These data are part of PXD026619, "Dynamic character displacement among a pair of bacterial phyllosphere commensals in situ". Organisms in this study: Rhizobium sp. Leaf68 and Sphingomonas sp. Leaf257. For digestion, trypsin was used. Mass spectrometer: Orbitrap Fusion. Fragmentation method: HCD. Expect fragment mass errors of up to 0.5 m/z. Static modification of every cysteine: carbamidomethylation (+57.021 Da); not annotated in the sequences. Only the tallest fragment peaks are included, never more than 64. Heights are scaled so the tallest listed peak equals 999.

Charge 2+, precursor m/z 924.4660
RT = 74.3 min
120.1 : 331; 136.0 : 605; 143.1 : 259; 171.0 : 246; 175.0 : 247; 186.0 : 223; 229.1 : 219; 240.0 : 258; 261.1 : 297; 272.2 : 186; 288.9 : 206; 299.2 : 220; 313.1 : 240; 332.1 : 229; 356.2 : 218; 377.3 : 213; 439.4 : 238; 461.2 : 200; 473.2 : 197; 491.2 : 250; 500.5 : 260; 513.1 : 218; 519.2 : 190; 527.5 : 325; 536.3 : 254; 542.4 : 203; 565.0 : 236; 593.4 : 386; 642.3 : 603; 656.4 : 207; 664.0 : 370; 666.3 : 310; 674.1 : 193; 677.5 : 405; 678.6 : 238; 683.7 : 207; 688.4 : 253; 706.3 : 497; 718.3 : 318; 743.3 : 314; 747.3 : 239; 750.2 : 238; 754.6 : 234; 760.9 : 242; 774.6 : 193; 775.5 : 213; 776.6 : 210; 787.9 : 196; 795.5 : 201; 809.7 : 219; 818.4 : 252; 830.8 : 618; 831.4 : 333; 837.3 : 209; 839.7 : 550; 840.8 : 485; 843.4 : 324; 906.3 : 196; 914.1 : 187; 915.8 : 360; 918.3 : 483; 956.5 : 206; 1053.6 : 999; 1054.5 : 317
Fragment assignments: 175.0 = y1 +R | 377.3 = y3 +TT | 593.4 = y5 +TD | 706.3 = y6 +L | 843.4 = y7 +H | 956.5 = y8 +I | 1053.6 = y9 +P | 527.5 = y9++ | 775.5 = y13++ | 839.7 = y14++ +Q | 171.0 = b2 +AV | 299.2 = b3 +Q | 356.2 = b4 +G | 519.2 = b5 +Y | 795.5 = b7 +EF | 688.4 = y6-H2O | 143.1 = a2 | 491.2 = a5 | 915.8 = parent-H2O++ | 120.1 = Imm-F | 136.0 = Imm-Y | 1054.5 = y9 M+1
Peptide candidates: {"AVQGYEFPIHLTDTTR": "99%"}
Molecular formula: C83H126N22O26
Calculated mass: 1846.9214 Da
Precursor mass error: -2.1 ppm
Explained intensity: 39%
Bond coverage: 11 of 15
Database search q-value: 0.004
Neutral mass: 1846.917 Da
Order taken from the database: A1-V2, E6-F7, T12-D13